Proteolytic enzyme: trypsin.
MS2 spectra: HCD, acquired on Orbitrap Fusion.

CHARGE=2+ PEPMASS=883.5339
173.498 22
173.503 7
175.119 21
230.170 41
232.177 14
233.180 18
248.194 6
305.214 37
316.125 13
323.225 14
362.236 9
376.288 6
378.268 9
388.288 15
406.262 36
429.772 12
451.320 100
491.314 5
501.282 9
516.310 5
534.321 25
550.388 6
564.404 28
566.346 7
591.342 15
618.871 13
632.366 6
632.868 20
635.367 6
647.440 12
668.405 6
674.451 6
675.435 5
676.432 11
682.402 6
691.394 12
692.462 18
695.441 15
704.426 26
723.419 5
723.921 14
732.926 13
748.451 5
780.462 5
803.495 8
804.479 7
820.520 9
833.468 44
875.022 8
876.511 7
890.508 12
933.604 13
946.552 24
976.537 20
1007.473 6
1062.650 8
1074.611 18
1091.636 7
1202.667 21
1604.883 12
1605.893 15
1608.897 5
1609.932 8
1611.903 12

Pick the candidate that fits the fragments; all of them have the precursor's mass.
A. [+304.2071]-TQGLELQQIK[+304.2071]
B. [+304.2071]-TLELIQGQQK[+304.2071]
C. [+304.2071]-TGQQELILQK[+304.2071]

A, peptide [+304.2071]-TQGLELQQIK[+304.2071]. In terms of matched b and y ions, the counts are 14 for A, 2 for B and 5 for C.

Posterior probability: 99%
Peak assignments: 451.320 = y1 | 564.404 = y2 | 692.462 = y3 | 820.520 = y4 | 933.604 = y5 | 1062.650 = y6 | 406.262 = b1 | 534.321 = b2 | 591.342 = b3 | 704.426 = b4 | 833.468 = b5 | 946.552 = b6 | 1074.611 = b7 | 1202.667 = b8 | 674.451 = y3-H2O | 675.435 = y3-NH3 | 803.495 = y4-NH3 | 516.310 = b2-H2O | 378.268 = a1 | 676.432 = a4 | 875.022 = prec-NH3(2+) | 305.214 = cleaved tag